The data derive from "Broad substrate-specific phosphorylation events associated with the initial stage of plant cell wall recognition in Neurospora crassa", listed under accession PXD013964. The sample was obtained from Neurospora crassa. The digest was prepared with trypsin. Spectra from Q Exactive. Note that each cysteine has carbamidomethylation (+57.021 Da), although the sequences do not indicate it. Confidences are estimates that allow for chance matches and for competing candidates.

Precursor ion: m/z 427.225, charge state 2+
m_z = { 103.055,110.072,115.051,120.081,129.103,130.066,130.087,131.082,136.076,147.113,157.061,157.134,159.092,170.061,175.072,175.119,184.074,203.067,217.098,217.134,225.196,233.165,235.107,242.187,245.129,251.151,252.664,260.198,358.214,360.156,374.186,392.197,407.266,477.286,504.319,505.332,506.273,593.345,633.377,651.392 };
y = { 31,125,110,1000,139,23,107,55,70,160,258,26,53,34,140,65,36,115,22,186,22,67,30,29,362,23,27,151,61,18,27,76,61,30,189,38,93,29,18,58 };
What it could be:
* SDFPFIK [0.99]
Modifications: none
Backbone bonds with an ion: 5 of 6
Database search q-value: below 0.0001
Protein's organism: Neurospora crassa
Residues whose order the peaks leave open: S1-D2
Ions assigned: immonium F = 120.081 | y1-H2O+ = 129.103 | y1-NH3+ = 130.087 | y1+ = 147.113 | a2+ = 175.072 | b2+ = 203.067 | int FP-CO = 217.134 | y2-H2O+ = 242.187 | int FP = 245.129 | y4++ = 252.664 | y2+ = 260.198 | int PFI = 358.214 | int DFP = 360.156 | int FPF = 392.197 | y3+ = 407.266 | y4+ = 504.319 | y5+ = 651.392